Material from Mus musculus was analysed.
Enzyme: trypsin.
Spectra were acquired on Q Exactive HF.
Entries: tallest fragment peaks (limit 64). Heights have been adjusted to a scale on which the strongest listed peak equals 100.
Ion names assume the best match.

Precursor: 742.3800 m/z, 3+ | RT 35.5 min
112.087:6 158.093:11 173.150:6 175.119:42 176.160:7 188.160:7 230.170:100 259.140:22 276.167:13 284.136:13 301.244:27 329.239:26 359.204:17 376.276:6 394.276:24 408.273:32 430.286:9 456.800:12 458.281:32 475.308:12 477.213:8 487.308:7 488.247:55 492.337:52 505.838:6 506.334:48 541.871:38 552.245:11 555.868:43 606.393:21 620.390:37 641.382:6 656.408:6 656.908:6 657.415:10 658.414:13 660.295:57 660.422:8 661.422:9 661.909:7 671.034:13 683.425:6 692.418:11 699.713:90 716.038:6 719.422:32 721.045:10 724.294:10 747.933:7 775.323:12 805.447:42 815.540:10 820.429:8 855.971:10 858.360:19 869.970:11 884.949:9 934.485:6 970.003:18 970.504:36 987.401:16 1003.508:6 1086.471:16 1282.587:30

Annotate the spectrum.
- imm(R-NH3), 112.087
- y1-NH3, 158.093
- y1, 175.119
- intact tag, 230.170
- y2-NH3, 259.140
- y2, 276.167
- a1, 301.244
- b1, 329.239
- y3-CH4SO, 359.204
- b3++, 408.273
- a2, 430.286
- b4++, 456.800
- b2, 458.281
- y4-CH4SO, 488.247
- b5++, 506.334
- y4, 552.245
- b6++, 555.868
- b7++, 620.390
- y6-CH4SO, 660.295
- int EK(tmt)PV, 683.425
- precursor-CH4SO+++, 721.045
- y6, 724.294
- y7-CH4SO, 775.323
- b3, 815.540

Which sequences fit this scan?
(tmt)-VEK(tmt)PVVEM(ox)DGDEM(ox)TR
Assignment confidence: secure

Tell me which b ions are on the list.
b1, b2, b3, b4, b5, b6 and b7.

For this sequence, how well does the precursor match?
theoretical_mz=742.3780; error=+2.7 ppm.

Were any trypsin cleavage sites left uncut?
No.